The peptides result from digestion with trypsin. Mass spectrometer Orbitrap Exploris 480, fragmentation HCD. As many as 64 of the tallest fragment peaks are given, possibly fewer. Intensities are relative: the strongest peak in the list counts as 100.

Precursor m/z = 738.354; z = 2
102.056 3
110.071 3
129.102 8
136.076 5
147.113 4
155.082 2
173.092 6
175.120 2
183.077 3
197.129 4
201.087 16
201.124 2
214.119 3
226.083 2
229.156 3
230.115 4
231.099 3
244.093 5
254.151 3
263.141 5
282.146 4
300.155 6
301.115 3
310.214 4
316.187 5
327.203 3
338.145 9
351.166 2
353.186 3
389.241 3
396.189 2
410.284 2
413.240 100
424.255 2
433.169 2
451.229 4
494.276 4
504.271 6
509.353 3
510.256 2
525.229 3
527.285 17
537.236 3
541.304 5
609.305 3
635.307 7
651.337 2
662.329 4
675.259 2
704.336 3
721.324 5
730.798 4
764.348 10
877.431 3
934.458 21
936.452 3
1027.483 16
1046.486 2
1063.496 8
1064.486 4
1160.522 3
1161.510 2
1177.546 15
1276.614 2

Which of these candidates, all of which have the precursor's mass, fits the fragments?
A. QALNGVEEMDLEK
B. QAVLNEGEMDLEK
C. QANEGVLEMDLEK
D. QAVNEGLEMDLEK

Best fit: D
The counts of b and y ions that match are 6 for A, 7 for B, 7 for C and 10 for D.

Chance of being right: 90%
Ions assigned:
  102.056 imm(E)
  129.102 y1-H2O
  147.113 y1
  183.077 b2-NH3
  282.146 b3-NH3
  300.155 int(EGL)
  301.115 int(NEG)
  389.241 y3
  396.189 b4-NH3
  504.271 y4
  525.229 b5-NH3
  635.307 y5
  764.348 y6
  877.431 y7
  934.458 y8
  1046.486 y9-NH3
  1063.496 y9
  1160.522 y10-NH3
  1177.546 y10
  1276.614 y11